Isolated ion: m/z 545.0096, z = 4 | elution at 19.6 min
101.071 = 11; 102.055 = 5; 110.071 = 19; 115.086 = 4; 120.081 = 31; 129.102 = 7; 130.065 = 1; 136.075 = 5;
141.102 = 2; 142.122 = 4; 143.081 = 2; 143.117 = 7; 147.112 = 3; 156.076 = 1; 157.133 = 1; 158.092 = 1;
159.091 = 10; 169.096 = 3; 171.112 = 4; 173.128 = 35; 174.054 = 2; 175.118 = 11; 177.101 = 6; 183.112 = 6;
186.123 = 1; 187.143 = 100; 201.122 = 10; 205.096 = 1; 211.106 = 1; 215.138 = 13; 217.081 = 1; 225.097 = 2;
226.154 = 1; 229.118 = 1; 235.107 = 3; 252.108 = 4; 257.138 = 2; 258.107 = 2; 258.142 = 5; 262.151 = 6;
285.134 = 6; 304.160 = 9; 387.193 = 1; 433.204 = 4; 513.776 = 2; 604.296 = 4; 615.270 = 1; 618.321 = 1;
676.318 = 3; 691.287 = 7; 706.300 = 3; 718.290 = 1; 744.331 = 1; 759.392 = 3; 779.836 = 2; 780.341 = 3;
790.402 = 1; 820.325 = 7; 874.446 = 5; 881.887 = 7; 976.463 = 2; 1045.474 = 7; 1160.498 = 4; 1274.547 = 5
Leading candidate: TLSLGFFHNS[Formyl]PKEEEEER
Conf.: very likely
Next best: -
Modifications: formylation on S10; Elemental formula: C95H141N25O34; Monoisotopic mass: 2176.0073 Da; Bonds covered: 12 of 17; Protein's organism: Mus musculus; Observed mass: 2176.009 Da
Annotated peaks:
101.071 = 11 <?>; 102.055 = 5 <imm(E)>; 110.071 = 19 <imm(H)>; 115.086 = 4 <?>; 120.081 = 31 <imm(F)>; 129.102 = 7 <?>; 130.065 = 1 <?>; 136.075 = 5 <?>;
141.102 = 2 <?>; 142.122 = 4 <?>; 143.081 = 2 <?>; 143.117 = 7 <int(LG-CO)>; 147.112 = 3 <?>; 156.076 = 1 <?>; 157.133 = 1 <?>; 158.092 = 1 <y1-NH3>;
159.091 = 10 <?>; 169.096 = 3 <?>; 171.112 = 4 <int(LG)>; 173.128 = 35 <int(LS-CO)>; 174.054 = 2 <?>; 175.118 = 11 <y1>; 177.101 = 6 <int(GF-CO)>; 183.112 = 6 <int(LS-H2O)>;
186.123 = 1 <?>; 187.143 = 100 <a2>; 201.122 = 10 <int(LS)>; 205.096 = 1 <int(GF)>; 211.106 = 1 <?>; 215.138 = 13 <b2>; 217.081 = 1 <?>; 225.097 = 2 <?>;
226.154 = 1 <int(PK)>; 229.118 = 1 <?>; 235.107 = 3 <?>; 252.108 = 4 <int(HN)>; 257.138 = 2 <int(FH-CO)>; 258.107 = 2 <?>; 258.142 = 5 <int(KE)>; 262.151 = 6 <?>;
285.134 = 6 <int(FH)>; 304.160 = 9 <y2>; 387.193 = 1 <?>; 433.204 = 4 <y3>; 513.776 = 2 <?>; 604.296 = 4 <?>; 615.270 = 1 <?>; 618.321 = 1 <?>;
676.318 = 3 <?>; 691.287 = 7 <y5>; 706.300 = 3 <y11++>; 718.290 = 1 <?>; 744.331 = 1 <?>; 759.392 = 3 <?>; 779.836 = 2 <y12++>; 780.341 = 3 <?>;
790.402 = 1 <?>; 820.325 = 7 <y6>; 874.446 = 5 <?>; 881.887 = 7 <y14++>; 976.463 = 2 <?>; 1045.474 = 7 <y8>; 1160.498 = 4 <y9>; 1274.547 = 5 <y10>

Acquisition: The sample was obtained from Mus musculus. Enzymatic digestion was performed using trypsin. MS2 spectra: HCD, acquired on Q Exactive HF.